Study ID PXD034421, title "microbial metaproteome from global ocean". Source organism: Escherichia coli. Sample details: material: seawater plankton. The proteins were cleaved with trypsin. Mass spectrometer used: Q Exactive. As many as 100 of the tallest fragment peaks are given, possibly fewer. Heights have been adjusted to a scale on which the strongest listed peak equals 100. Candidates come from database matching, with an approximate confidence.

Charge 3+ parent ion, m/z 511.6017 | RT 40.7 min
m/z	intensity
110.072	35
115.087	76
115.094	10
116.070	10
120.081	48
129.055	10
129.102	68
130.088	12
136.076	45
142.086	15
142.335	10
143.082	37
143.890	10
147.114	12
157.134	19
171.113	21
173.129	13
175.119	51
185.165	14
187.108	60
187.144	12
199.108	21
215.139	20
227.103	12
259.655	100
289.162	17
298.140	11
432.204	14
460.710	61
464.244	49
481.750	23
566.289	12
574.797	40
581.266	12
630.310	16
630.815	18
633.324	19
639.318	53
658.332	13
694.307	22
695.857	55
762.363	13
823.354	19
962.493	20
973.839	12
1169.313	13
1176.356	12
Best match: AALEK[Carboxymethyl]SLEDTKNR [75%]; other [25%]
Labelled peaks: 175.119 -> y1, 289.162 -> y2, 259.655 -> y4(2+), 633.324 -> y5, 762.363 -> y6, 962.493 -> y8, 481.750 -> y8(2+), 574.797 -> y9(2+), 639.318 -> y10(2+), 695.857 -> y11(2+), 464.244 -> y11(3+), 143.082 -> b2, 658.332 -> b6, 566.289 -> y9-NH3(2+), 630.310 -> y10-H2O(2+), 630.815 -> y10-NH3(2+), 115.087 -> a2